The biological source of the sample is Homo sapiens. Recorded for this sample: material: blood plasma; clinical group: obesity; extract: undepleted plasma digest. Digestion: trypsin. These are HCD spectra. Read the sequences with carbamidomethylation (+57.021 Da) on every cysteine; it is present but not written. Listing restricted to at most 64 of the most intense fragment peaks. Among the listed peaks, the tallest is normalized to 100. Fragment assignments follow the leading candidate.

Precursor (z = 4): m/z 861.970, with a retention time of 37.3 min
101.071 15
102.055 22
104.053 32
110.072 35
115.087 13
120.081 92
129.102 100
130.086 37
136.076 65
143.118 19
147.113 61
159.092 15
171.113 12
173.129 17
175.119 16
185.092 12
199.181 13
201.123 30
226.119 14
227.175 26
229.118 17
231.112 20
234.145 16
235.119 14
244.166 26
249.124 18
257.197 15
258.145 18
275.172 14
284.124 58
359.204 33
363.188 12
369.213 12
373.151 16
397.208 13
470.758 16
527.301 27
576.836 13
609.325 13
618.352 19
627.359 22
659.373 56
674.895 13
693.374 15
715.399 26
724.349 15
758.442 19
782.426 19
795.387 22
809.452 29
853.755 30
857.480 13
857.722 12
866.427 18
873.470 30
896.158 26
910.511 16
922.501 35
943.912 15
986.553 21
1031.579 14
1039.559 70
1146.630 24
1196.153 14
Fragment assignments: 147.11: y1, 275.17: y2, 659.37: y6, 758.44: y7, 873.47: y8, 986.55: y9, 922.50: y17^2, 1039.56: y19^2, 693.37: y19^3, 1146.63: y21^2, 1196.15: y22^2, 910.51: y25^3, 257.20: b2, 129.10: b2^2, 715.40: b6, 470.76: b8^2, 527.30: b9^2, 576.84: b10^2, 627.36: b11^2, 1031.58: b18^2, 782.43: b21^3, 896.16: b24^3, 130.09: y1-NH3, 258.15: y2-NH3, 171.11: b3-NH3^2, 618.35: b11-H2O^2, 674.90: b12-H2O^2, 857.48: precursor-NH3^4, 173.13: VT-CO internal, 185.09: PS internal, 199.18: IL-CO internal, 201.12: VT internal, 226.12: PQ internal, 227.18: IL internal, 229.12: LD internal, 235.12: PH internal, 284.12: GPE internal, 397.21: GPEI internal, 101.07: Q immonium, 102.06: E immonium, 110.07: H immonium
Candidate sequences:
  KKTDELPQLVTLPHPNLHGPEILDVPSTVQK with an M+1 precursor 90%
Modified residues: none | Theoretical neutral mass: 3442.8824 Da | From protein: Fibronectin (FN1, P02751) | Organism: Homo sapiens | Measured neutral mass: 3443.851 Da (M+1 peak)